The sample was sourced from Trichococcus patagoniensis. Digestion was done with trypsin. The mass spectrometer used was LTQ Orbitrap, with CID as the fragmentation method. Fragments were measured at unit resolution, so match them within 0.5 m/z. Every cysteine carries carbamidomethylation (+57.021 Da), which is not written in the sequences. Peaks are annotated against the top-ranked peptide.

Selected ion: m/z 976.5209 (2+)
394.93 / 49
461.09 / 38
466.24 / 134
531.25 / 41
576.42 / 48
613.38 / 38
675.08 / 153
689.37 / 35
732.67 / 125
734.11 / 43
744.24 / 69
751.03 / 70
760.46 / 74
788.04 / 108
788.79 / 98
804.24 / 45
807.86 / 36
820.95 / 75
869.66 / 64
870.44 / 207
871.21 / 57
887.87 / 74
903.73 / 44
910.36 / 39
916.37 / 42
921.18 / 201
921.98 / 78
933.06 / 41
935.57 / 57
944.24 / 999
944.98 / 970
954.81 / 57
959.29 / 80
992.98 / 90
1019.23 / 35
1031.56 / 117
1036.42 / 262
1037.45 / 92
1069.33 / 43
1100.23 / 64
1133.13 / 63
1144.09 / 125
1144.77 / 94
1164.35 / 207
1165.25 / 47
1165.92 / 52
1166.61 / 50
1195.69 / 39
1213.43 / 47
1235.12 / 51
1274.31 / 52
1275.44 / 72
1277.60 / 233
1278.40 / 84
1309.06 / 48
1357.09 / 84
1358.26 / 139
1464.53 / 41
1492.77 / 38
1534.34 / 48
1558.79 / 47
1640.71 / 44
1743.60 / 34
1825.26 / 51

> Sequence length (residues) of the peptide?
17 residues in total.

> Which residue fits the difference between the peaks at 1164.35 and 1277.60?
The gap equals 113.25 and corresponds to leucine or isoleucine (L/I), which has a residue mass of 113.08.

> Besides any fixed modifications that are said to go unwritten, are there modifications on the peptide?
Yes. On the peptide: oxidation on M15.

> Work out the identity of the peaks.
394.93 = y3, 466.24 = y4, 921.18 = y9, 1036.42 = y10, 1164.35 = y11, 1277.60 = y12, 732.67 = y13^2+, 870.44 = y15^2+, 675.08 = b5, 916.37 = b7, 1031.56 = b8, 1144.77 = b9, 760.46 = a6, 788.04 = y14-H2O^2+ or b6, 921.98 = y9 isotope, 1037.45 = y10 isotope, 1165.25 = y11 isotope, 1278.40 = y12 isotope

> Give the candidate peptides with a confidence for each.
  LVFEWLKDLGGVEAM[Oxidation]TK, high, 99%